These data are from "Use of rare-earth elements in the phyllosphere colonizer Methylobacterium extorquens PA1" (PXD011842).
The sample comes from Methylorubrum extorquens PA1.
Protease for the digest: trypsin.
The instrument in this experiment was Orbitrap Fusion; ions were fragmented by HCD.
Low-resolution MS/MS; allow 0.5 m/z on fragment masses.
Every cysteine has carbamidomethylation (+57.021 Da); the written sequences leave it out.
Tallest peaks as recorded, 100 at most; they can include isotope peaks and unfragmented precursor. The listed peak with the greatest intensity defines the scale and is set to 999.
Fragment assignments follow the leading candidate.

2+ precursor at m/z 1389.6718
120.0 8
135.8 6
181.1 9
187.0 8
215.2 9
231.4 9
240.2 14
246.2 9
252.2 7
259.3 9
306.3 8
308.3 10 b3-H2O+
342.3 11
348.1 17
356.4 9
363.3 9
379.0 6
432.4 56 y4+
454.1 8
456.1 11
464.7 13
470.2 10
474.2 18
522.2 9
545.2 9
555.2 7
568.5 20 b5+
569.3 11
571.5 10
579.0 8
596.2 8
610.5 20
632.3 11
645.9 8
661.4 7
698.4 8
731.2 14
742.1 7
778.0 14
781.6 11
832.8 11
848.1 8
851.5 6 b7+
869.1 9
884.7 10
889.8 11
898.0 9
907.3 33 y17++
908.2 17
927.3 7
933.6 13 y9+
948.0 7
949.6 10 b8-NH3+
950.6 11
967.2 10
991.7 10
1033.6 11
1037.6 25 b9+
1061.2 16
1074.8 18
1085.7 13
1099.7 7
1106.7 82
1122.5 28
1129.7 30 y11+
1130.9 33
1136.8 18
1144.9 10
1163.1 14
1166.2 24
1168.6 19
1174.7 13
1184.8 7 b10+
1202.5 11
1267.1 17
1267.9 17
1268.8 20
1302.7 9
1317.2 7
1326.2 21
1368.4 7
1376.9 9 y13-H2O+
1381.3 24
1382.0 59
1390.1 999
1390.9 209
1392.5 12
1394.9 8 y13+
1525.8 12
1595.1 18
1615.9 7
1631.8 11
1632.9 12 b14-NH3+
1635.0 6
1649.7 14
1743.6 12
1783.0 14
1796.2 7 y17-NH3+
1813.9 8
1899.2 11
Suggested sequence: (pyro)-QTLQNPWDAFAEKHPVGSEVEGEVK - near certain, 99%
Monoisotopic mass: 2777.3297 Da; Precursor mass error: -0.2 ppm; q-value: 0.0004; Protein: 30S ribosomal protein S1 (rpsA, A0A1S1P200); Residues: 358-382; Observed mass: 2777.329 Da